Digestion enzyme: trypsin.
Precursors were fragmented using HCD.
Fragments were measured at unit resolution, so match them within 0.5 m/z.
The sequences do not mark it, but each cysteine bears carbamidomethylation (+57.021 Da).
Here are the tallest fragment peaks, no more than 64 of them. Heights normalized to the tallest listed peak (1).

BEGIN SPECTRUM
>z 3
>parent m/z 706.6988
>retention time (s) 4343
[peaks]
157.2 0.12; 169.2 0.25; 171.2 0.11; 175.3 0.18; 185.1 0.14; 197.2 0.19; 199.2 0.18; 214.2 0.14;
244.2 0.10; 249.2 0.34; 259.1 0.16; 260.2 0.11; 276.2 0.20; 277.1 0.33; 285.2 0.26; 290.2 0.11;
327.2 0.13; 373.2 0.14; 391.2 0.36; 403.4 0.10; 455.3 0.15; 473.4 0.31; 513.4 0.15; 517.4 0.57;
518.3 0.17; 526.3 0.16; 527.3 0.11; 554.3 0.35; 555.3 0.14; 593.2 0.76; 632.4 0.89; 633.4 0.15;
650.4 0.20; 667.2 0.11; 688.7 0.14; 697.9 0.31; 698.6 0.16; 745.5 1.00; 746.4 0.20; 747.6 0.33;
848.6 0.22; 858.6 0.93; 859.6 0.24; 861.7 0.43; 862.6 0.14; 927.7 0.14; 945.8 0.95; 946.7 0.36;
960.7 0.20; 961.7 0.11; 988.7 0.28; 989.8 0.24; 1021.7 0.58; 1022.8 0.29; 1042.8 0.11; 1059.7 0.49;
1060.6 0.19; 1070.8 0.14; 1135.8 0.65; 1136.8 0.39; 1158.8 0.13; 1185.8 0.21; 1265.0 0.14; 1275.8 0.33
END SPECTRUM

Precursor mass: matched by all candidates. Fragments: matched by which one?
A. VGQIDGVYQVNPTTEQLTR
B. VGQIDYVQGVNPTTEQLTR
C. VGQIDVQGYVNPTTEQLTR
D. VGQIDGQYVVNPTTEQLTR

The answer is D. In terms of matched b and y ions, the counts are 14 for A, 14 for B, 14 for C and 16 for D.

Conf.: 99%
Fragment ions: 175.3 = y1+, 276.2 = y2+, 517.4 = y4+, 747.6 = y6+, 848.6 = y7+, 945.8 = y8+, 473.4 = y8++, 1158.8 = y10+, 157.2 = b2+, 285.2 = b3+, 513.4 = b5+, 698.6 = b7+, 960.7 = b9+, 927.7 = y8-H2O+, 1059.7 = y9+ or b10+, 518.3 = y4+ M+1, 946.7 = y8+ M+1, 961.7 = b9+ M+1